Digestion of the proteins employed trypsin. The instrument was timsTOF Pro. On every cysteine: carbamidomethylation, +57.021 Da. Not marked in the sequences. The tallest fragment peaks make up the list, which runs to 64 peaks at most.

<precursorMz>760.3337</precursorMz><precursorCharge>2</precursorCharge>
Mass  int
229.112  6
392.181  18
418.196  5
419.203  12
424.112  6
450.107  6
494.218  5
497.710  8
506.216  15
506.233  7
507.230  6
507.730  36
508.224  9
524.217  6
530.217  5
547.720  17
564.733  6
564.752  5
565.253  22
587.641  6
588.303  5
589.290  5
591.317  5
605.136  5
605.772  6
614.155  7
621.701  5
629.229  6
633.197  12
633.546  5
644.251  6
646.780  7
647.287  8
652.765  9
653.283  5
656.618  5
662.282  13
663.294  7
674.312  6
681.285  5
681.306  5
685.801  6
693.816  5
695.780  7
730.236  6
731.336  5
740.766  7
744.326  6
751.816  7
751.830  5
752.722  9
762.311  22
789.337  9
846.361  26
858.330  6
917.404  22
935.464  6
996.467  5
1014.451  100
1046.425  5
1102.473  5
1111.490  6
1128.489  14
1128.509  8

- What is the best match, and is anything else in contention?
    DLYNPAGQQDQDR [secure, 99%]

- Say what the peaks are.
  392.181 (b3); 418.196 (y3); 506.216 (b4); 507.730 (y9 2+); 564.752 (y10 2+); 644.251 (y5-NH3); 674.312 (b6); 693.816 (y12-H2O 2+); 731.336 (b7); 751.830 (precursor-NH3 2+); 789.337 (y6); 846.361 (y7); 917.404 (y8); 1014.451 (y9); 1102.473 (b10); 1111.490 (y10-NH3); 1128.509 (y10)

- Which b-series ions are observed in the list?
  b3, b4, b6, b7 and b10.